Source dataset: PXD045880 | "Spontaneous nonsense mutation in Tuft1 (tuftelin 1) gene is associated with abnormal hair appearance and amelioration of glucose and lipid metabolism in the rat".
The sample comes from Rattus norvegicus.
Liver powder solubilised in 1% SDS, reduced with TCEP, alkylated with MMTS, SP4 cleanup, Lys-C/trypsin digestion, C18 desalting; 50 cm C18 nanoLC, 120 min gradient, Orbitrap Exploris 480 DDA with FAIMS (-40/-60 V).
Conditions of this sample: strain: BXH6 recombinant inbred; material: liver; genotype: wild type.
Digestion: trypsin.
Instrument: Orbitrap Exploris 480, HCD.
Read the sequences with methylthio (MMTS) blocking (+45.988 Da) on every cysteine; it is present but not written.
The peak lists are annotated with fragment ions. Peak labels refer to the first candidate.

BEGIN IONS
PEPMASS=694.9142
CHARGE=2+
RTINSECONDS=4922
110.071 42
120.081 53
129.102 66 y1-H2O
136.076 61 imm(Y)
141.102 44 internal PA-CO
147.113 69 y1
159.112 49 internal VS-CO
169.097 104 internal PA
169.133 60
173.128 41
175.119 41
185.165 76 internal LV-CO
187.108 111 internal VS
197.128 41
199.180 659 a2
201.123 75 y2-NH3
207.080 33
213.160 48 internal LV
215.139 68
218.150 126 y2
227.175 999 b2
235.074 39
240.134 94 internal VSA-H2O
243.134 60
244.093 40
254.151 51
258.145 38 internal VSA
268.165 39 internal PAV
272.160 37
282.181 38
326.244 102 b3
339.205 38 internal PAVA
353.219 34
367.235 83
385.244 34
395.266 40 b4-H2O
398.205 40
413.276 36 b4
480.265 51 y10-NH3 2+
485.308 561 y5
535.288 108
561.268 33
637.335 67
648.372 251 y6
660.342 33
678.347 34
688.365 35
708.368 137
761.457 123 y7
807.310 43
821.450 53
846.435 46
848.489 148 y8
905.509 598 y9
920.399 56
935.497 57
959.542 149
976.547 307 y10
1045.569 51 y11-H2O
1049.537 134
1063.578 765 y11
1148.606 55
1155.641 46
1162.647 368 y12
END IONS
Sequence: LLVSAGSLYPAVAK
ID confidence: almost certain, 99%
Modified residues: none | Share of listed intensity explained: 76% | Cleavages seen: 10 of 13 | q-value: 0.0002
Likely interfering peptide: ELVNNLAEIYGR (2+, m/z 695.87): 175.119 y1 | 243.134 b2 | 637.335 y5 | 708.368 y6 | 821.450 y7 | 935.497 y8 | 1049.537 y9 | 1148.606 y10